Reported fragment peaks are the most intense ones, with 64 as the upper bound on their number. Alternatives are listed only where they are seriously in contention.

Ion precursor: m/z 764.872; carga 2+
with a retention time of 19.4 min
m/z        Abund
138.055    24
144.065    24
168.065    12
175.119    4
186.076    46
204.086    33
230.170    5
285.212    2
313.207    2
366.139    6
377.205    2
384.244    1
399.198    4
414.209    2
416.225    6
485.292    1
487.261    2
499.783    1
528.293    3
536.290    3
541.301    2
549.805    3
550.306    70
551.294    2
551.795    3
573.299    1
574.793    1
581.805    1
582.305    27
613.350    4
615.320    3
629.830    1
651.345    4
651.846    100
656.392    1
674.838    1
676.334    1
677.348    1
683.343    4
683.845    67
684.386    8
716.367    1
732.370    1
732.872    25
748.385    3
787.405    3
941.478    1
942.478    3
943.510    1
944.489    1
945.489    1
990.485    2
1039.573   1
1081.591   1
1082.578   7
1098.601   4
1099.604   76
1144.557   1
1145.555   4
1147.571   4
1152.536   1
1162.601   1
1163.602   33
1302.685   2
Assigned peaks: Y1 2+ at 683.845 | ox HexNAc-H2O at 186.076 | Y0 at 1163.602 | ox HexNAc at 204.086 | Y0 2+ at 582.305 | parent-CH4SO 2+ at 732.872 | ox HexNAc fragment at 138.055 | ox HexNAc fragment at 144.065 | ox HexNAc-2H2O at 168.065 | b5-CH4SO at 684.386 | y4 at 416.225 | ox HexHexNAc at 366.139 | whole tag at 230.170 | y1 at 175.119 | y4-NH3 at 399.198 | b4-CH4SO at 613.350 | b5 at 748.385 | y6 at 615.320 | y8 at 787.405 | y5 at 487.261 | b1 at 377.205 | y7 at 716.367 | b2-CH4SO at 384.244 | b4 at 677.348 | b3-CH4SO at 485.292
Plausible peptides:
* [TMT6plex]-M[Oxidation]ATQAPGSR plus O-linked sugar of composition HexNAc1Hex1 (+365.132 Da), site not determined, 0.90
Measured neutral mass: 1527.729 Da

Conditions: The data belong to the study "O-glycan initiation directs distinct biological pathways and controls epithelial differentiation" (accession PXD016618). This sample is of Homo sapiens origin. Sample details: run type: fraction series; strain: HaCaT; material: keratinocyte cell line; extract: Jacalin lectin enriched desialylated O-glycopeptides; method: TMT10plex, Orbitrap Fusion, HCD/ETD; mixed conditions: wild type, GALNT1 knockout, GALNT2 knockout, GALNT3 knockout (three clones each); fraction: high pH fraction 4. Proteins were subjected to digestion with trypsin.